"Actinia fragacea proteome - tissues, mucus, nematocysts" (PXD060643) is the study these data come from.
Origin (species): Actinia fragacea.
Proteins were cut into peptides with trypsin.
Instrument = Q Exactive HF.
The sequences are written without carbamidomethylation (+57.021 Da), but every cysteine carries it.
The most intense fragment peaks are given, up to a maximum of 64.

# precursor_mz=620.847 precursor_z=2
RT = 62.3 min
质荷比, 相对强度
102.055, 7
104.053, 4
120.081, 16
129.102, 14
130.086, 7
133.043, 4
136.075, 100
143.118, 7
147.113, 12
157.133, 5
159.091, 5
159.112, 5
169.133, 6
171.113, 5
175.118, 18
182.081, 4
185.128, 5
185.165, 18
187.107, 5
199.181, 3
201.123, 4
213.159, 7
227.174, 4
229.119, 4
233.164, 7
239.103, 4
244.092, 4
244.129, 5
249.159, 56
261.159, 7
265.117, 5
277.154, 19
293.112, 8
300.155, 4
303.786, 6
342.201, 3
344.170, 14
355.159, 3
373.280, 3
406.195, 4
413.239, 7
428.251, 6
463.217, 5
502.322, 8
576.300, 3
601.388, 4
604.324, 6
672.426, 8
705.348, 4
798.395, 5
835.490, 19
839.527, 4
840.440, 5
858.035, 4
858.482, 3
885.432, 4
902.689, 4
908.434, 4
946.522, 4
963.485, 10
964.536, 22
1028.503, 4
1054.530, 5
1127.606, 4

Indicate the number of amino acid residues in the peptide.
It contains 10 residues.

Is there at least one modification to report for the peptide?
No.

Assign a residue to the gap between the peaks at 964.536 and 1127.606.
Measured gap 163.070 versus residue mass 163.063: a match to tyrosine (Y).

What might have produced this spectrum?
LYEYAVELIK
ID confidence: 99%
Other possibilities: none close

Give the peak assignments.
- 102.055: imm(E)
- 129.102: y1-H2O
- 130.086: y1-NH3
- 136.075: imm(Y)
- 143.118: internal AV-CO
- 147.113: y1
- 171.113: internal AV
- 199.181: internal LI-CO
- 201.123: internal VE-CO
- 227.174: internal LI
- 229.119: internal VE
- 249.159: a2
- 265.117: internal YE-CO
- 277.154: b2
- 293.112: internal YE
- 300.155: internal AVE
- 342.201: internal VEL
- 373.280: y3
- 406.195: b3
- 413.239: internal AVEL
- 463.217: internal EYAV
- 502.322: y4
- 601.388: y5
- 672.426: y6
- 835.490: y7
- 946.522: y8-H2O
- 963.485: b8-H2O
- 964.536: y8
- 1127.606: y9

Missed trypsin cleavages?
The peptide contains none.

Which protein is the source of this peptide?
Probable glutamine--tRNA ligase (LOC116306845, A0A6P8J047, Actinia tenebrosa), residues 373 to 382.

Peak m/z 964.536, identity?
The peak at m/z 964.536 comes from y8, that is, the last 8 residues (EYAVELIK), charge 1+.

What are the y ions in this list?
y1, y3, y4, y5, y6, y7, y8 and y9.